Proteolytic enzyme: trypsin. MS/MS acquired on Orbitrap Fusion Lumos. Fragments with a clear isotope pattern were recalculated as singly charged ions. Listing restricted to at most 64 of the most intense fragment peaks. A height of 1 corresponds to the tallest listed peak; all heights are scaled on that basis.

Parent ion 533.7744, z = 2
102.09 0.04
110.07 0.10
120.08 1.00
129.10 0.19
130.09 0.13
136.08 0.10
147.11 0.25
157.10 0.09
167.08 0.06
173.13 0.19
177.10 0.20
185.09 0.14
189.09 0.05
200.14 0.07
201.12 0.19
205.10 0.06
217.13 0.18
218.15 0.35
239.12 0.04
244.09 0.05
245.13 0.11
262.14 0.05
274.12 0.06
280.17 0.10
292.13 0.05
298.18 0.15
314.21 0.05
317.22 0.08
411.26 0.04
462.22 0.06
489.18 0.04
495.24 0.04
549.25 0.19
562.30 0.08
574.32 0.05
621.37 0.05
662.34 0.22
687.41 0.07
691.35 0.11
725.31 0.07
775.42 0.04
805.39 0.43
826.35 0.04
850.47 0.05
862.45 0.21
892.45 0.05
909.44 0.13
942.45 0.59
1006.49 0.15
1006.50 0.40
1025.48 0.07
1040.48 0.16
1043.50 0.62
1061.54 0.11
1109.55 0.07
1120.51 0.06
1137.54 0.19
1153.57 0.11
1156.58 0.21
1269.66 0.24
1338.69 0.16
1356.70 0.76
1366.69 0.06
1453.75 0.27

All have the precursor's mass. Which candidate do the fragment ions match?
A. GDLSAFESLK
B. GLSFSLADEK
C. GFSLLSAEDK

The answer is GFSLLSAEDK, option C. The b and y ions that match come to 1 for A, 3 for B and 9 for C.

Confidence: high, 99%
Matched peaks: imm(F) = 120.08; y1 = 147.11; y6 = 662.34; y8 = 862.45; a2 = 177.10; y1-H2O = 129.10; y5 = 549.25; y1-NH3 = 130.09; b2 = 205.10; b3-H2O = 274.12; y4 = 462.22; b3 = 292.13; y2 = 262.14; internal SLL = 314.21; y7 = 775.42